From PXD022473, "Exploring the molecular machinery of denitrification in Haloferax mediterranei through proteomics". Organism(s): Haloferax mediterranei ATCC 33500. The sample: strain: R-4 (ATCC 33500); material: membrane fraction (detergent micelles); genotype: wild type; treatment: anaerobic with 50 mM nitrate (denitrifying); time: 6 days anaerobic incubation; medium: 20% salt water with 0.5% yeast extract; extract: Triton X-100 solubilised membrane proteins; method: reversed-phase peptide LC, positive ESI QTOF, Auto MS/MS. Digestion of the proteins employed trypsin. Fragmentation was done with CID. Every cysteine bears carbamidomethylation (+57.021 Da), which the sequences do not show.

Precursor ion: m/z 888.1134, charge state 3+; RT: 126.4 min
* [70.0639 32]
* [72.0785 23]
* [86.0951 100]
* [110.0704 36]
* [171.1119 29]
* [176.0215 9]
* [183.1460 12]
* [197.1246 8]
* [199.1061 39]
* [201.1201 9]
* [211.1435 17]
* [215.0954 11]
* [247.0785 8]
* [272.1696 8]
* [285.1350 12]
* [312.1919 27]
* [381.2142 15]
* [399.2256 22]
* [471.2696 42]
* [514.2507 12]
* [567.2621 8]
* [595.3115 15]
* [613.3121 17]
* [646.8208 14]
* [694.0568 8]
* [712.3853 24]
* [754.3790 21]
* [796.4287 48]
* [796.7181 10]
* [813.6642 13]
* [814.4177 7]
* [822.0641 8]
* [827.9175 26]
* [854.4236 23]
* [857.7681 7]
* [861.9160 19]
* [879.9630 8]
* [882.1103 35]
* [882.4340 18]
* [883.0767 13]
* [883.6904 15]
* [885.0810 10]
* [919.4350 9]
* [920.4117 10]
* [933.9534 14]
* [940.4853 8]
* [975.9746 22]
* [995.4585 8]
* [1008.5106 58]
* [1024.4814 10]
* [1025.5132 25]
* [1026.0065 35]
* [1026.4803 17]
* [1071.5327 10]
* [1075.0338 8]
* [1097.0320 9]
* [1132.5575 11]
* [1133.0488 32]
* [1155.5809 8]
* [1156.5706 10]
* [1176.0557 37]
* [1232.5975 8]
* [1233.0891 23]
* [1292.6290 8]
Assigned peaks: 70.0639 is immonium P; 72.0785 is immonium V; 86.0951 is immonium L/I; 110.0704 is immonium H; 171.1119 is a2; 199.1061 is b2; 211.1435 is int. PL; 272.1696 is y2; 285.1350 is y5-NH3++; 312.1919 is b3; 381.2142 is b4-H2O; 399.2256 is b4; 471.2696 is y4; 514.2507 is b5; 595.3115 is b6-H2O; 613.3121 is b6; 646.8208 is y11++; 712.3853 is b7; 754.3790 is b14++; 796.4287 is y7; 827.9175 is b15++; 854.4236 is y23+++; 861.9160 is y15++; 882.1103 is p-H2O+++; 882.4340 is p-NH3+++; 919.4350 is y16++; 933.9534 is b17++; 940.4853 is b9; 975.9746 is y17++; 1008.5106 is y9; 1025.5132 is y18++; 1026.0065 is y18++ M+1; 1071.5327 is b10; 1075.0338 is y19++; 1132.5575 is y20++; 1155.5809 is y10; 1176.0557 is y21++; 1232.5975 is y22++; 1233.0891 is y22++ M+1; 1292.6290 is y11
Peptide: TPLSDVVLDMVAEHFPDPLDAQPR (firm, 99%)
Modifications: none | Chemical formula: C118H184N30O38S | Theoretical neutral mass: 2661.3109 Da | Mass error: +2.8 ppm | Backbone bonds with an ion: 16 of 23 | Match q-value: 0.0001 | Protein: Elongation factor 2 (tef2, I3R1H0) | Residues: 241-264 | Taxon: Haloferax mediterranei | Precursor neutral mass: 2661.318 Da | Order not fixed by the main ion series: V11-E13, P16-D17, P18-D20, A21-Q22, P23-R24